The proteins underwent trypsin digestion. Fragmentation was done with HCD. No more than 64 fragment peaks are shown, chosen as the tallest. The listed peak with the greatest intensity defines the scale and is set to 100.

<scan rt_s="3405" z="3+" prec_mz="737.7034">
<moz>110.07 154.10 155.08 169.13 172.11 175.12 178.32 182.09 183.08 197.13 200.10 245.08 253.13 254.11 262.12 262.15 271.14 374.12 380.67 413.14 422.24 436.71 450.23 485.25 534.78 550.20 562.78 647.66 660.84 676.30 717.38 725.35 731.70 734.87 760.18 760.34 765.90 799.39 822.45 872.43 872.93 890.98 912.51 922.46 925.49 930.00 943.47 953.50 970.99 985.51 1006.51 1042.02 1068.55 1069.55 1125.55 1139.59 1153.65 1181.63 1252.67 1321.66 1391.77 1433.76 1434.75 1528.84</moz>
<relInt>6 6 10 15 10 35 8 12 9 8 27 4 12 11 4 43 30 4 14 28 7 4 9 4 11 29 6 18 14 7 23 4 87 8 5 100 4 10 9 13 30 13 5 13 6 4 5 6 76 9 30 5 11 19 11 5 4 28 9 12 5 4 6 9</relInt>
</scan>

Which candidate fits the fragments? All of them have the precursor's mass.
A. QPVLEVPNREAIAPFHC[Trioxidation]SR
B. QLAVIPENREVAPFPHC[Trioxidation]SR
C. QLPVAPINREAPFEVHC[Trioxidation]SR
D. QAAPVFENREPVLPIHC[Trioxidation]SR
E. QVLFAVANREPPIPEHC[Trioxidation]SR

D - QAAPVFENREPVLPIHC[Trioxidation]SR.

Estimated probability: 0.90
What each peak is:
110.07 → imm H
169.13 → int(PV-CO)
172.11 → a2
175.12 → y1
182.09 → b2-H2O
183.08 → b2-NH3
197.13 → int(PV)
200.10 → b2
253.13 → b3-H2O
254.11 → b3-NH3
262.15 → y2
271.14 → b3
380.67 → y6++
413.14 → y3
450.23 → b5-NH3
550.20 → y4
562.78 → b10-H2O++
647.66 → y16+++
660.84 → b12-H2O++
717.38 → b13-H2O++
725.35 → b7-H2O
731.70 → precursor-H2O+++
734.87 → y12++
760.34 → y6
765.90 → b14-H2O++
799.39 → y13++
822.45 → b15-H2O++
872.93 → y14++
890.98 → b16-H2O++
922.46 → y15++
970.99 → y16++
1006.51 → y17++
1042.02 → y18++
1069.55 → y9
1125.55 → b10-NH3
1321.66 → b12-NH3
1433.76 → b13-H2O
1434.75 → b13-NH3